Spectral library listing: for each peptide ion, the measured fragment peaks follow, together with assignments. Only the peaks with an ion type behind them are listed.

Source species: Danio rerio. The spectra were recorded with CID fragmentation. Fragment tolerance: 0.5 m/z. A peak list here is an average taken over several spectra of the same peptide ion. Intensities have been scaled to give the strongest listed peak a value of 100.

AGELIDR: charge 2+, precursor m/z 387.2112
1. [129.0] 20 <b2>
2. [175.0] 14 <y1>
3. [258.0] 23 <b3>
4. [290.2] 42 <y2>
5. [353.2] 9 <b4-H2O>
6. [371.2] 51 <b4>
7. [378.2] 42 <precursor-H2O 2+>
8. [385.2] 13 <y3-H2O>
9. [403.2] 100 <y3>
10. [404.2] 22 <y3 isotope>
11. [484.4] 17 <b5>
12. [516.4] 68 <y4>
13. [645.4] 16 <y5>
14. [646.4] 7 <y5 isotope>
Conf.: confident